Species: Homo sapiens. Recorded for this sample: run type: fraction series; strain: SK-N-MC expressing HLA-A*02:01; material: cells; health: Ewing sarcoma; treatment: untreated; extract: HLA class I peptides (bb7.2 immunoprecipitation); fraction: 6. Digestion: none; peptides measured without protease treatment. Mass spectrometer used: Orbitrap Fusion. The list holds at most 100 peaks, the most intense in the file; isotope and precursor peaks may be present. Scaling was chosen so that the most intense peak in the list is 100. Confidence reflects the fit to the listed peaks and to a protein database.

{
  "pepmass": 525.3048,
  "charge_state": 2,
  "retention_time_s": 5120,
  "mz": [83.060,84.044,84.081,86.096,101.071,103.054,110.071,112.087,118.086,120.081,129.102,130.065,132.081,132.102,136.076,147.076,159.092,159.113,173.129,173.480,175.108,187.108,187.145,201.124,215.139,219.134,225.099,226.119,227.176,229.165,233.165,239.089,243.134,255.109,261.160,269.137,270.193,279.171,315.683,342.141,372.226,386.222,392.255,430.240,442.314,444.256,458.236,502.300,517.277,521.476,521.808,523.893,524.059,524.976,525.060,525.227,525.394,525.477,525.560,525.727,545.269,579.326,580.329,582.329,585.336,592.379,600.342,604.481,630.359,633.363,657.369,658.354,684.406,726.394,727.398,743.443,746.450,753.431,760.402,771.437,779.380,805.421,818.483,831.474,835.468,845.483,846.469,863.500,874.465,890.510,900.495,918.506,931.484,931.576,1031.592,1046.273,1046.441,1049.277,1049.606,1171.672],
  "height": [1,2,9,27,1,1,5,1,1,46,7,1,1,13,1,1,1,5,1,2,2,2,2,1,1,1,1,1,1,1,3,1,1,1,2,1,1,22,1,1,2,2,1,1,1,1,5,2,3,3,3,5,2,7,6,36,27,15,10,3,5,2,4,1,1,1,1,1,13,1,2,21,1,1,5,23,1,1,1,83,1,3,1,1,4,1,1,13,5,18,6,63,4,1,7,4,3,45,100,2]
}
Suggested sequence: SVDRSLLFL - 99%
Elemental formula: C48H80N12O14 | Precursor error: +3.2 ppm | Share of listed intensity explained: 63% | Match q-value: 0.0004 | Source protein: Queuine tRNA-ribosyltransferase accessory subunit 2 (QTRT2, Q9H974) | Location: 163-171 | Observed mass: 1048.595 Da | Residues whose order the peaks leave open: S1-V2, D3-R4
Labelled peaks: 132.102 [y1] | 279.171 [y2] | 392.255 [y3] | 863.500 [y7] | 187.108 [b2] | 458.236 [b4] | 545.269 [b5] | 658.354 [b6] | 771.437 [b7] | 386.222 [b7++] | 918.506 [b8] | 261.160 [y2-H2O] | 845.483 [y7-H2O] | 846.469 [y7-NH3] | 753.431 [b7-H2O] | 900.495 [b8-H2O] | 159.113 [a2] | 430.240 [a4] | 517.277 [a5] | 630.359 [a6] | 743.443 [a7] | 890.510 [a8] | 1049.606 [p] | 173.129 [int SL-CO] | 201.124 [int SL] | 227.176 [int LL] | 86.096 [imm L/I] | 112.087 [imm R-NH3] | 120.081 [imm F]